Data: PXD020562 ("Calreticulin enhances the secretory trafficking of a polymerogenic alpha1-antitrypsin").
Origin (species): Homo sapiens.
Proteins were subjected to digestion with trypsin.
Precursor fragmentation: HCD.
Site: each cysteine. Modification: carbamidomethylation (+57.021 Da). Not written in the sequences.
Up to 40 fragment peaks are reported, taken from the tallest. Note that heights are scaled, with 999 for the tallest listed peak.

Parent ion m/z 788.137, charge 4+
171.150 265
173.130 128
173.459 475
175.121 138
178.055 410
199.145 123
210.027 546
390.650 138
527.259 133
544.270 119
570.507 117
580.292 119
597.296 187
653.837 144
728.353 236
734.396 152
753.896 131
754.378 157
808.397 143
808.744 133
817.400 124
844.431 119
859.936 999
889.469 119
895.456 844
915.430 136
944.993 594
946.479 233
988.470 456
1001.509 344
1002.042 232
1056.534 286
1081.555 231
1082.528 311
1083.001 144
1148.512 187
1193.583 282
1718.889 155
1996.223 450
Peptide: VVETDPSPYCIVAPDTVIHCEGEPIK(+68.03)R - 65%
Neutral mass: 3148.519 Da
Fragment matches:
- a2, 171.150
- y1, 175.121
- b2, 199.145
- b5, 544.270
- y9 2+, 597.296
- y10 2+, 653.837
- b7, 728.353
- y12 2+, 753.896
- y14 2+, 859.936
- y15 2+, 895.456
- y16 2+, 944.993
- b9, 988.470
- y8, 1056.534
- y18 2+, 1081.555
- b10, 1148.512
- y9, 1193.583
- y14, 1718.889